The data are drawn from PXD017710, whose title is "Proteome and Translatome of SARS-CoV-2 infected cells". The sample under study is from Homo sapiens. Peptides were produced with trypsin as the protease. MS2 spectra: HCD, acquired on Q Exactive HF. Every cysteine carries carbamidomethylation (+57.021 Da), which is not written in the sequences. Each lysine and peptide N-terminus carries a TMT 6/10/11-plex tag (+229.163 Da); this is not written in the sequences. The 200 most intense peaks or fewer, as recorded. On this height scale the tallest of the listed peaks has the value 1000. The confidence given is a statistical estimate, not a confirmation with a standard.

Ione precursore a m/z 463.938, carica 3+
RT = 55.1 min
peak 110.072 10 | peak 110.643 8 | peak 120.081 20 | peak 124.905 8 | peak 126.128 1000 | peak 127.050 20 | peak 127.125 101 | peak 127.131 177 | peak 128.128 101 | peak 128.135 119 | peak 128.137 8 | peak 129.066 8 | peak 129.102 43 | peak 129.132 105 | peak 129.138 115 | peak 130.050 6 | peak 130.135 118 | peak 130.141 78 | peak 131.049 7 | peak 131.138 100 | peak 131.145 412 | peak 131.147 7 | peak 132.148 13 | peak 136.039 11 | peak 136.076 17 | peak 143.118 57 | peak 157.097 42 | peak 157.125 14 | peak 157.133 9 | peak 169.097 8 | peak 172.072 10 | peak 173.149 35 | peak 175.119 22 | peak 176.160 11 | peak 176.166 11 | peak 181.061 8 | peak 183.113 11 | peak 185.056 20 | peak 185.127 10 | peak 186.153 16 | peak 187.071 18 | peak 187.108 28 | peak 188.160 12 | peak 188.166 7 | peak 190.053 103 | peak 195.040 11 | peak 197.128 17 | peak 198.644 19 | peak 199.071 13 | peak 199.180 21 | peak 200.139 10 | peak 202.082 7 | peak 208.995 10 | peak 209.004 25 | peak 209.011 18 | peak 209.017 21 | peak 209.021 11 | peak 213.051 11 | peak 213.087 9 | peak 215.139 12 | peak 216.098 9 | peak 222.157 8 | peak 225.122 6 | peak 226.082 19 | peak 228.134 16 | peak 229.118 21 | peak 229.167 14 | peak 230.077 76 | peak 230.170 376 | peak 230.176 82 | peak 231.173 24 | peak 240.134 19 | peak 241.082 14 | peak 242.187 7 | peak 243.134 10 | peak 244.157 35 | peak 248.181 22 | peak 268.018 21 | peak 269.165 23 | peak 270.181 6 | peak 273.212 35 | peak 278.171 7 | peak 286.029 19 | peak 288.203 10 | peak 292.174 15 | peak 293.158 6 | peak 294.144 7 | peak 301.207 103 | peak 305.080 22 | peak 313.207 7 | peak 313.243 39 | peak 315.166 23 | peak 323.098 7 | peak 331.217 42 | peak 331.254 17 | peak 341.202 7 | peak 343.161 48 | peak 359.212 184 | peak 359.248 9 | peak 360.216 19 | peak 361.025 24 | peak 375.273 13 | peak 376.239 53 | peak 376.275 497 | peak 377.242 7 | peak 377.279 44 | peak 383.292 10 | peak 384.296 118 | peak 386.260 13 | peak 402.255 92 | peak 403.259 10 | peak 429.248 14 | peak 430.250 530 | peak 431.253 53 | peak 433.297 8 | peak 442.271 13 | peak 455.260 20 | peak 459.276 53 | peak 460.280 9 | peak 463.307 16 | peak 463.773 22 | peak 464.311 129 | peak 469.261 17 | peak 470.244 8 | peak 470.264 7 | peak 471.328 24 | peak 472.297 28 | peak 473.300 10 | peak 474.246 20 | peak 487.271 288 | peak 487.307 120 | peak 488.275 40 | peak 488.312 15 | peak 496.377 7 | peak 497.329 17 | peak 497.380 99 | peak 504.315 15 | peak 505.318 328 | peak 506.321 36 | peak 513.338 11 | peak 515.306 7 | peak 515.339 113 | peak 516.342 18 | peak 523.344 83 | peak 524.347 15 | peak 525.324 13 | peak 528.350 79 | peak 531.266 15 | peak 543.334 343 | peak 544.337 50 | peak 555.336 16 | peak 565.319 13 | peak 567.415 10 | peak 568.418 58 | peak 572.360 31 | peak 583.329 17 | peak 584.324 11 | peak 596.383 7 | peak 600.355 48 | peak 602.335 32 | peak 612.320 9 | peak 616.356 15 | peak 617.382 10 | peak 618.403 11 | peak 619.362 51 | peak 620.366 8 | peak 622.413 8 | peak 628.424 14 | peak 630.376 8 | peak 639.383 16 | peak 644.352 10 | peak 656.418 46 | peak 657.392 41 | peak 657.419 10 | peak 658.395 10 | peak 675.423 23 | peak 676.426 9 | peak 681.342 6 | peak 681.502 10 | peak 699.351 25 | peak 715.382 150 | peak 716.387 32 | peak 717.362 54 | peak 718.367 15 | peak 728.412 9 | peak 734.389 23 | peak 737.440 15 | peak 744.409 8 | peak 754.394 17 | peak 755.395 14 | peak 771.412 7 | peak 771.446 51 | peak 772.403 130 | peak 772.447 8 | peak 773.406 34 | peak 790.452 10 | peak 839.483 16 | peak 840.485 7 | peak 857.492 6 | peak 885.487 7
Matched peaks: reporter 126.128; reporter 127.125; reporter 127.131; reporter 128.128; reporter 128.135; reporter 128.137; reporter 129.132; reporter 129.138; reporter 130.135; reporter 130.141; reporter 131.138; reporter 131.145; reporter 131.147; reporter isotope 132.148; cleaved tag 230.170; cleaved tag isotope 231.173; y(2)-H2O²⁺ 244.157; a(1) 331.217; b(1) 359.212; y(1)-NH3 359.248; b(1) isotope 360.216; y(1) 376.275; y(1) isotope 377.279; a(2) 459.276; a(2) isotope 460.280; b(2)-H2O 469.261; b(2)-NH3 470.244; b(2)-H2O isotope 470.264; b(2) 487.271; y(2)-H2O 487.307; b(2) isotope 488.275; y(2)-H2O isotope 488.312; y(2) 505.318; y(2) isotope 506.321; a(3) 572.360; b(3)-NH3 583.329; b(3) 600.355; y(3) 618.403; y(4) 675.423; y(4) isotope 676.426; b(4) 715.382; b(4) isotope 716.387; a(5) 744.409; b(5)-H2O 754.394; b(5)-H2O isotope 755.395; b(5) 772.403; b(5) isotope 773.406; y(5) 790.452; a(6) 857.492; b(6) 885.487
Possible identities:
1) EQLDGLEK, probability 99%
Chemical formula: C55[13C]8H106N12[15N]2O20
Calculated monoisotopic mass: 1388.7917 Da
Share of listed intensity explained: 54%
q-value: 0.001
Protein: Mitochondrial potassium channel (CCDC51, Q96ER9)
Location: 322-329
Precursor neutral mass: 1388.792 Da